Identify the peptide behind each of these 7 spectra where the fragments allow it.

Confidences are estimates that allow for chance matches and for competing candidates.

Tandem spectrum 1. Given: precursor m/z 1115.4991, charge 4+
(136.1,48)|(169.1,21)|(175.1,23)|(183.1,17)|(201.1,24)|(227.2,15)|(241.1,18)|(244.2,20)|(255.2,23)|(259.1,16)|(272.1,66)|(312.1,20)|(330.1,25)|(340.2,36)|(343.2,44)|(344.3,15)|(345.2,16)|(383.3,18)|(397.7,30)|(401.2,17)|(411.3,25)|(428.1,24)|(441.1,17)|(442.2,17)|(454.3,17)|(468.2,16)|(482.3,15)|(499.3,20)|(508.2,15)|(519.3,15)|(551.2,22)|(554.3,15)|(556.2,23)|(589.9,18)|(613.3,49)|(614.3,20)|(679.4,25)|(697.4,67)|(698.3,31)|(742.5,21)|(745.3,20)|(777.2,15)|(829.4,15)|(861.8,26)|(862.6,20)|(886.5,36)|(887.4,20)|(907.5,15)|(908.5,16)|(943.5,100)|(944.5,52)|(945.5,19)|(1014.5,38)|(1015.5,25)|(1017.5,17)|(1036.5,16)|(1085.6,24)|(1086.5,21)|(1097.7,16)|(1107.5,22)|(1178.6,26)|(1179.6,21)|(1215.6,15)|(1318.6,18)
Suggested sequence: HSQDTQPLEAALGS(ph)GGVT(ph)PERPPSATIEEEEAAGGSEGGGVAPR 40%; or HSQDTQPLEAALGSGGVT(ph)PERPPS(ph)ATIEEEEAAGGSEGGGVAPR 25%; or HSQDTQPLEAALGSGGVT(ph)PERPPSAT(ph)IEEEEAAGGSEGGGVAPR 10%; or HSQDTQPLEAALGS(ph)GGVTPERPPS(ph)ATIEEEEAAGGSEGGGVAPR 10%
Too few site-determining ions to place the modification firmly.
Fragment matches for the leading candidate: y1 at 175.1, y2-NH3 at 255.2, y2 at 272.1, y3 at 343.2, b7^2 at 397.7, b8^2 at 454.3, b4 at 468.2, y5-NH3 at 482.3, y5 at 499.3, b5-H2O at 551.2, b10^2 at 554.3, y6 at 556.2, b11^2 at 589.9, y7 at 613.3, y7 M+1 at 614.3, b6 at 697.4, b6 M+1 at 698.3, y8 at 742.5, y9 at 829.4, y10 at 886.5, y10 M+1 at 887.4, b8 at 907.5, y19^2 at 908.5, y11 at 943.5, y11 M+1 at 944.5, y12 at 1014.5, y12 M+1 at 1015.5, b9 at 1036.5, y13 at 1085.6, b21-H3PO4^2 at 1097.7, b10 at 1107.5, b11 at 1178.6, b11 M+1 at 1179.6

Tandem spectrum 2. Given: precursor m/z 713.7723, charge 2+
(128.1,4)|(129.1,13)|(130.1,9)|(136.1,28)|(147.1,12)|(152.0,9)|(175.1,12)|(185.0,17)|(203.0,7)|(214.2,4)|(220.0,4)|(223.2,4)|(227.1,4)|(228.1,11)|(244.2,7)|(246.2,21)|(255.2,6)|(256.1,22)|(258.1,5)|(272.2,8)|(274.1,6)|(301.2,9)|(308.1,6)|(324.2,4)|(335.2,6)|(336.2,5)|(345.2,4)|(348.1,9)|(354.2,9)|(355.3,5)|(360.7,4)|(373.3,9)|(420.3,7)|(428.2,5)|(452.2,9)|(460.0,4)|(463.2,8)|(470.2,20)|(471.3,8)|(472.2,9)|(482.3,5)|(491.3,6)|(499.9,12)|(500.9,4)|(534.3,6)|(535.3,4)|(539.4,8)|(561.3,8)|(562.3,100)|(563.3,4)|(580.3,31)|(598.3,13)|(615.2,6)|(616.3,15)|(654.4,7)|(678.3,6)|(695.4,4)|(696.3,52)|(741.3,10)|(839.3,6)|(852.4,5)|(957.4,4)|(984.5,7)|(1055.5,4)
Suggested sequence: DSAADQSDS(ph)PPEK 95%
Calculated mass: 1425.5297 Da
Fragment matches: y1-H2O at 129.1, y1 at 147.1, a2 at 175.1, b2-H2O at 185.0, b2 at 203.0, a3 at 246.2, b3-H2O at 256.1, y2-H2O at 258.1, b3 at 274.1, b4 at 345.2, y3 at 373.3, y7^2 at 420.3, y4-H2O at 452.2, b5 at 460.0, y4 at 470.2, y4 M+1 at 471.3, y5-H3PO4 at 539.4, y6-H3PO4 at 654.4, y7-H3PO4 at 741.3, y7 at 839.3, b9 at 957.4, y9-H3PO4 at 984.5, y10-H3PO4 at 1055.5

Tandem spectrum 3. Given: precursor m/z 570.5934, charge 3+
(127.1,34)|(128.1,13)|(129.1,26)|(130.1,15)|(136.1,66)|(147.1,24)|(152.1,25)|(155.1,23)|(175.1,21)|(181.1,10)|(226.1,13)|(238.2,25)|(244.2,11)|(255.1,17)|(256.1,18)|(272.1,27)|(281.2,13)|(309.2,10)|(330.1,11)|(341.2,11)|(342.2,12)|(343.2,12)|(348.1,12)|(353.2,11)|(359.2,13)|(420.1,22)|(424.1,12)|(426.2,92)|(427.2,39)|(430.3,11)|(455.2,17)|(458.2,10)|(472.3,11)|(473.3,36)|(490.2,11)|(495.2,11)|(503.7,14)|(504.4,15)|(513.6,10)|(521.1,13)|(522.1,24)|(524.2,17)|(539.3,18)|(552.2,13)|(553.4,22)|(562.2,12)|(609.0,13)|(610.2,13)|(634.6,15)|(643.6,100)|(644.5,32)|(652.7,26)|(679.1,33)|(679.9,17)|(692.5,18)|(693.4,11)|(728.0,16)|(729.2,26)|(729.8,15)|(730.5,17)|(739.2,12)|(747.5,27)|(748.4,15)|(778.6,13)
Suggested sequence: GPTAPSRES(ph)PQYSPR 95%
Calculated mass: 1708.7570 Da
Fragment matches: a2 at 127.1, immonium Y at 136.1, b2 at 155.1, y1 at 175.1, y2-NH3 at 255.1, b3 at 256.1, y2 at 272.1, b4-H2O at 309.2, y3 at 359.2, b5 at 424.1, y8-H3PO4^2 or b9-H2O^2 at 473.3, y10^2 or y11-H3PO4^2 at 643.6, y12-H3PO4^2 at 679.1, y11^2 at 692.5, y12^2 at 728.0, y6 at 747.5, y6 M+1 at 748.4

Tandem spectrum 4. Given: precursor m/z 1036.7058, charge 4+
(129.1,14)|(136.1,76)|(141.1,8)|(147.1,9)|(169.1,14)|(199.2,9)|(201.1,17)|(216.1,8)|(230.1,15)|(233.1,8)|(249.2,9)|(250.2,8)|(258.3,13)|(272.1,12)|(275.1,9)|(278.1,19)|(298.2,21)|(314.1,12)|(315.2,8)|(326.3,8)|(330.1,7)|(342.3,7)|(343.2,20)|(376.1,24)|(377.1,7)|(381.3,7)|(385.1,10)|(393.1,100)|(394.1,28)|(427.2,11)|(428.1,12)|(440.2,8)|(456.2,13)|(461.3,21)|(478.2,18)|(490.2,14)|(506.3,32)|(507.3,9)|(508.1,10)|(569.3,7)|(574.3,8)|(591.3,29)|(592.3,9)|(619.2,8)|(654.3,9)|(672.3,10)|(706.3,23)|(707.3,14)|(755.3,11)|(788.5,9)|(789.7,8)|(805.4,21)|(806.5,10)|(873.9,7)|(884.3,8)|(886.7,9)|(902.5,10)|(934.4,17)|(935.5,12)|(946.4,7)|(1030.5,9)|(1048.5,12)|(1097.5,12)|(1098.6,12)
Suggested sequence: none found

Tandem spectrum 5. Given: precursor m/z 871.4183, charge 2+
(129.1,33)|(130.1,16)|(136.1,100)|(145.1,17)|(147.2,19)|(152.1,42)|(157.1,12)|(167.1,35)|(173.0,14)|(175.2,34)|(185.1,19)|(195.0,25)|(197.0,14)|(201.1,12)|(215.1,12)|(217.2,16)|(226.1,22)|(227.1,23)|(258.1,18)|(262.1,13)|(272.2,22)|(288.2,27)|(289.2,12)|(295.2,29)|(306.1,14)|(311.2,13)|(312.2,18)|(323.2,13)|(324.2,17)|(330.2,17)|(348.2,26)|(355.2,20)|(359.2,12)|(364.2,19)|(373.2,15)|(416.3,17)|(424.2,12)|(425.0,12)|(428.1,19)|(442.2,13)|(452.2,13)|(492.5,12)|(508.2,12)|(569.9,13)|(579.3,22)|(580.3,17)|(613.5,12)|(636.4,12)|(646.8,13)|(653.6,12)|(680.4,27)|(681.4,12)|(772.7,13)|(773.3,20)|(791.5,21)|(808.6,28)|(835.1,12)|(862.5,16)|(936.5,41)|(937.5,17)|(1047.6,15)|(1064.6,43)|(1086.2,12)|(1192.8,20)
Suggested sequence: TALS(ph)PQQQQTYGAIR 98%
Calculated mass: 1740.8196 Da
Fragment matches: immonium Y at 136.1, a2 at 145.1, y1-H2O at 157.1, b2 at 173.0, y1 at 175.2, a3 at 258.1, y2 at 288.2, b4-H3PO4 at 355.2, y3 at 359.2, y4 at 416.3, b5-H3PO4 at 452.2, y5 at 579.3, y6 at 680.4, y6 M+1 at 681.4, y7 at 808.6, prec-H2O^2 at 862.5, y8 at 936.5, y8 M+1 at 937.5, y9-NH3 at 1047.6, y9 at 1064.6, y10 at 1192.8

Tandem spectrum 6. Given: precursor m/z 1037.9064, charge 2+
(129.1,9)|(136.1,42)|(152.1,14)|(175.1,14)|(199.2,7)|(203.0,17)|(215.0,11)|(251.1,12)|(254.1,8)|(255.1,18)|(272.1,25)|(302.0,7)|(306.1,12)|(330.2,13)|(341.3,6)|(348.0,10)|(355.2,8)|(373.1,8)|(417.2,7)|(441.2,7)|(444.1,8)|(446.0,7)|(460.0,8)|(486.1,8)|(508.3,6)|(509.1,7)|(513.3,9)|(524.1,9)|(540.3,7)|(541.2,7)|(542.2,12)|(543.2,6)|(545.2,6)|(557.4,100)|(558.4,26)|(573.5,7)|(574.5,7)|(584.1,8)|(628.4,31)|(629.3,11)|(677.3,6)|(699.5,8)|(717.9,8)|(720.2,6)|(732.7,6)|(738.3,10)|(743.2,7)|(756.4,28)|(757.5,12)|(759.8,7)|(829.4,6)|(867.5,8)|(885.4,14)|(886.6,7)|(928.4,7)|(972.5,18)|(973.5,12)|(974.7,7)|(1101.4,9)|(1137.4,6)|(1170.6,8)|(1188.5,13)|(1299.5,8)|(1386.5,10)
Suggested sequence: SDVDS(ph)SSESESEGAAPSTPR 50%; or SDVDSSS(ph)ESESEGAAPSTPR 30%; or SDVDSS(ph)SESESEGAAPSTPR 10%; or SDVDSSSES(ph)ESEGAAPSTPR 5%
Too few site-determining ions to place the modification firmly.
Fragment matches for the leading candidate: y1 at 175.1, b2 at 203.0, y2-H2O at 254.1, y2-NH3 at 255.1, y2 at 272.1, b3 at 302.0, y3-H2O at 355.2, y3 at 373.1, b4 at 417.2, b5-H3PO4 at 486.1, y5-NH3 at 540.3, y5 at 557.4, y5 M+1 at 558.4, b5 at 584.1, y6 at 628.4, y6 M+1 at 629.3, y7 at 699.5, y8-H2O at 738.3, y8 at 756.4, y8 M+1 at 757.5, y9-H2O at 867.5, y9 at 885.4, y9 M+1 at 886.6, y10 at 972.5, y10 M+1 at 973.5, y11 at 1101.4, y12-H2O at 1170.6, y12 at 1188.5, y13-H2O at 1299.5, y14-H2O at 1386.5

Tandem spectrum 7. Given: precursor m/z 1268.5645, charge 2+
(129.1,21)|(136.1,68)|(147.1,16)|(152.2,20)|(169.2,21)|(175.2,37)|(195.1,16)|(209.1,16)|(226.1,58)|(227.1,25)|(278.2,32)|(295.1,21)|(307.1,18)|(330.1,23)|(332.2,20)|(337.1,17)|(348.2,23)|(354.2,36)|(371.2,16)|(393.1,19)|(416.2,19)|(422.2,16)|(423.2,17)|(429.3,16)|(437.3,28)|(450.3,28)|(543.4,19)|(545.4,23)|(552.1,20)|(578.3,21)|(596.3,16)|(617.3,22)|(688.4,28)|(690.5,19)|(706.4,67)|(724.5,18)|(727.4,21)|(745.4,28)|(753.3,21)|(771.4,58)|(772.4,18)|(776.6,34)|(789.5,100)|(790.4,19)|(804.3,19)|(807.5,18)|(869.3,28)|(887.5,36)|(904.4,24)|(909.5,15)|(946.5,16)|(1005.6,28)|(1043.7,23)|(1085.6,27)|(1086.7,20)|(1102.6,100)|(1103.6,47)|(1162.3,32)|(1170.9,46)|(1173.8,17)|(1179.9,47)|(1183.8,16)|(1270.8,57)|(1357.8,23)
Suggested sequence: GPESPQKT(ph)PPS(ph)PAPPSFEEQLR 95%
Calculated mass: 2535.1084 Da
Fragment matches: y1 at 175.2, b4 at 371.2, y3 at 416.2, b5-H2O at 450.3, y4 at 545.4, b6-H2O at 578.3, b6 at 596.3, b7-H2O at 706.4, b7 at 724.5, b8-H3PO4 at 807.5, b8-H2O at 887.5, b9-H3PO4 at 904.4, y8 at 1005.6, y9-NH3 at 1085.6, y9-NH3 M+1 at 1086.7, y9 at 1102.6, y9 M+1 at 1103.6, y10 at 1173.8, y11 at 1270.8

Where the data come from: Sample: Mus musculus. Tandem mass spectra were obtained on Orbitrap Fusion Lumos. Fragment m/z values are accurate only to about 0.5.